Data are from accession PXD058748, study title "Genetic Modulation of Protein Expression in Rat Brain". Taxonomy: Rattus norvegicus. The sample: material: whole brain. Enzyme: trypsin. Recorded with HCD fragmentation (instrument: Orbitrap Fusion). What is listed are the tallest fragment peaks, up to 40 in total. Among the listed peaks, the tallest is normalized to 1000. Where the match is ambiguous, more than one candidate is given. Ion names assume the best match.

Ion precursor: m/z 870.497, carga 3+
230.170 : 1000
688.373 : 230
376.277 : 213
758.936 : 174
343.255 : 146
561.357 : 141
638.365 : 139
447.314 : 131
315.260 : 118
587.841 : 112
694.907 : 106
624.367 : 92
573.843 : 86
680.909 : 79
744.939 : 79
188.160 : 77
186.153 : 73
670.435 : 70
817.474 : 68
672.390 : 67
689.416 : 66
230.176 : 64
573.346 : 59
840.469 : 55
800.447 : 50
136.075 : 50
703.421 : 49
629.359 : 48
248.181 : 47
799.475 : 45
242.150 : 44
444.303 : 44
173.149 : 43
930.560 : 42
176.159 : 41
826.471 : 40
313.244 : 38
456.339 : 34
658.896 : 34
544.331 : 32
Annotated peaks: {"376.277": "y1", "447.314": "y2", "561.357": "y3", "689.416": "y4", "817.474": "y5", "930.560": "y6", "343.255": "b1", "444.303": "b2", "573.346": "b3", "688.373": "b4", "587.841": "b6²⁺", "638.365": "b7²⁺", "694.907": "b8²⁺", "758.936": "b9²⁺", "840.469": "b10²⁺", "544.331": "y3-NH3", "672.390": "y4-NH3", "800.447": "y5-NH3", "629.359": "b7-H2O²⁺", "315.260": "a1", "242.150": "LQ internal", "136.075": "imm. Y", "230.170": "whole tag"}
Suggested sequence: (tmt)-LTEDK(tmt)ETLQYLQQNAK(tmt) (firm)
PTMs: a TMT 6/10/11-plex tag on the N-terminus, a TMT 6/10/11-plex tag on K5 and a TMT 6/10/11-plex tag on K16 | Chemical formula: C107[13C]12H196N25[15N]3O36 | Theoretical neutral mass: 2608.4681 Da | Share of listed intensity explained: 76% | Neutral mass: 2608.469 Da